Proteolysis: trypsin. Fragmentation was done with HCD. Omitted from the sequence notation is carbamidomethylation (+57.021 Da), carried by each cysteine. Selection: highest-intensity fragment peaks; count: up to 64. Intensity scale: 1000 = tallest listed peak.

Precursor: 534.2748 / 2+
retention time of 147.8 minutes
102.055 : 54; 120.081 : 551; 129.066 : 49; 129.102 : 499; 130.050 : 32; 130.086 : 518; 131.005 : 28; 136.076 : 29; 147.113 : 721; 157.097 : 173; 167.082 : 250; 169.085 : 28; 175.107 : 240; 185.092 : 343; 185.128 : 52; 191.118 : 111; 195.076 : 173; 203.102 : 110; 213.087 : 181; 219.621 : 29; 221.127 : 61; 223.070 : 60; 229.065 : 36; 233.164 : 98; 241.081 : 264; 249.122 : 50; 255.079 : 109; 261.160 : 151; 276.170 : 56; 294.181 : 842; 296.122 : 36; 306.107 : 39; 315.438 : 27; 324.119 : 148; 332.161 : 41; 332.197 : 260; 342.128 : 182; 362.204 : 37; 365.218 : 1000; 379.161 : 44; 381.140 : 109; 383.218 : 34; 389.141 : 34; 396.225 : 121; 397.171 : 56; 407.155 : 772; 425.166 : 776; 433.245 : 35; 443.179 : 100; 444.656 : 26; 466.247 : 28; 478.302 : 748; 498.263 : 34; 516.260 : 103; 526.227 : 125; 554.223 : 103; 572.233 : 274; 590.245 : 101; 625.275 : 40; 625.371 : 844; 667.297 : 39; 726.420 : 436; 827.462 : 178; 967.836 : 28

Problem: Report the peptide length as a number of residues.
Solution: The peptide has 9 residues.

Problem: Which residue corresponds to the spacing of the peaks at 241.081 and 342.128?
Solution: The peaks are 101.047 apart, matching threonine (T) with residue mass 101.048.

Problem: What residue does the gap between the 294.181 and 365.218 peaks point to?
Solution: They sit 71.037 apart, and that matches alanine (A) (residue mass 71.037).

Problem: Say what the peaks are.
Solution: 147.113 -> y1; 294.181 -> y2; 365.218 -> y3; 478.302 -> y4; 625.371 -> y5; 726.420 -> y6; 827.462 -> y7; 241.081 -> b2; 342.128 -> b3; 443.179 -> b4; 590.245 -> b5; 129.102 -> y1-H2O; 130.086 -> y1-NH3; 276.170 -> y2-H2O; 223.070 -> b2-H2O; 324.119 -> b3-H2O; 425.166 -> b4-H2O; 572.233 -> b5-H2O; 213.087 -> a2; 175.107 -> int(TT-CO); 185.092 -> int(TT-H2O); 185.128 -> int(LA); 203.102 -> int(TT); 221.127 -> int(TF-CO); 233.164 -> int(FL-CO); 249.122 -> int(TF); 261.160 -> int(FL); 332.197 -> int(FLA); 362.204 -> int(TFL); 433.245 -> int(TFLA); 102.055 -> immonium E; 120.081 -> immonium F

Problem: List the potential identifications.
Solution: (pyro)-QETTFLAFK
How sure: 99%

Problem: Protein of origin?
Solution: Integrator complex subunit 12 (INTS12, Q96CB8), residues 255 to 263.

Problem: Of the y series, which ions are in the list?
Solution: y1, y2, y3, y4, y5, y6 and y7.

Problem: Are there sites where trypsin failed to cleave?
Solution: Missed cleavages: none.

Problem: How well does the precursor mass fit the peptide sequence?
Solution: theoretical_mz=534.2740; error=+1.4 ppm.